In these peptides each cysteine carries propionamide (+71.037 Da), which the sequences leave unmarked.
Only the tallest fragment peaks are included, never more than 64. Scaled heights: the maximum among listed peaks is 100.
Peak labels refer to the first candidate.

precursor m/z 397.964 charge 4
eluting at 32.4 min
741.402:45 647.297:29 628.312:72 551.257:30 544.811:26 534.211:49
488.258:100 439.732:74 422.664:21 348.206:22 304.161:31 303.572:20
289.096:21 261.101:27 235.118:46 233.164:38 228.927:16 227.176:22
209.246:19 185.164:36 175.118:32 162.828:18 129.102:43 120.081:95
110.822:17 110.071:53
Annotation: y1 at 175.118 | y6 at 628.312 | y7 at 741.402 | y8^2+ at 439.732 | y9^2+ at 488.258 | b2 at 289.096 | a2 at 261.101 | IL internal at 227.176 | PH internal at 235.118 | immonium H at 110.071
Top candidate: NCVILPHIGSATHR
Est. probability: 0.99
Modified residues: only the fixed ones; Monoisotopic mass: 1587.8304 Da; Matched intensity: 49%; Bonds covered: 6 of 13; Protein match: Glyoxylate reductase/hydroxypyruvate reductase (GRHPR, F1MB84); Protein positions: 287-300; Observed mass: 1587.827 Da

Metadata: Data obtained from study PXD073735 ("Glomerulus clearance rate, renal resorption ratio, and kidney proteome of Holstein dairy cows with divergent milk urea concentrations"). Sample: Bos taurus. Experimental condition: strain: German Holstein; material: kidney cortex and medulla; medium: total mixed ration, 15% crude protein. The proteins were cleaved with trypsin. Spectra from Q Exactive HF.